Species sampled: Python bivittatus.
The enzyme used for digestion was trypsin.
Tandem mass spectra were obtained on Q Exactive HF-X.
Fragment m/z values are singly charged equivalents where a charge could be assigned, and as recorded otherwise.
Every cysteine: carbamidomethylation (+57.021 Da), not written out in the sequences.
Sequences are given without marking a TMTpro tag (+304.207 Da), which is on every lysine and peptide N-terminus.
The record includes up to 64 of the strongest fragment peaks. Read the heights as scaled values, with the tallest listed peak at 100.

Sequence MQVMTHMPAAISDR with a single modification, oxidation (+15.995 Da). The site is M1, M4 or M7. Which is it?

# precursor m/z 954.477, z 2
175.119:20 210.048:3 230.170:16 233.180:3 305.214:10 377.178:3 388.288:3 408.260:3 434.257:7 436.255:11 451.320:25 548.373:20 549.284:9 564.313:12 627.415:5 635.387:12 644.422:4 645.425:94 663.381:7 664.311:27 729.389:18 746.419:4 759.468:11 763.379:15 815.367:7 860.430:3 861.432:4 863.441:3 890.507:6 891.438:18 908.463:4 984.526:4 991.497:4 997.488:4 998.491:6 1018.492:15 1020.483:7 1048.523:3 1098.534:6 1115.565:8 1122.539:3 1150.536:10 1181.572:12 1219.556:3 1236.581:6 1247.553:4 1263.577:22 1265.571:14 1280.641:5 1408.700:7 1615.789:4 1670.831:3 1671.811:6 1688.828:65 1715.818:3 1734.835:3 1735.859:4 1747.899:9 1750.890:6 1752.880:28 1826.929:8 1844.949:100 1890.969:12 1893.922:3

The residue carrying it is M4: MQVM[+15.9949]THMPAAISDR. The ions b1 at 436.255, b2 at 564.313 and b3 at 663.381 fit M4 and not M1. Localization to M4 is in line with y9 at 997.488, b6 at 1048.523 and y10 at 1098.534; localization to M7 is not.

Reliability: 99%
Fragment assignments: y1 (175.119), cleaved tag (305.214), y3 (377.178), a1 (408.260), b1 (436.255), b2 (564.313), a3 (635.387), b3 (663.381), y12-17^2 (664.311), y7 (729.389), b4-64 (746.419), y8 (860.430), b6-64 (984.526), y9 (997.488), b6 (1048.523), y10 (1098.534), b7-64 (1115.565), y11-64 (1181.572), y12-64 (1280.641), y13-64 (1408.700), b13-18 (1715.818)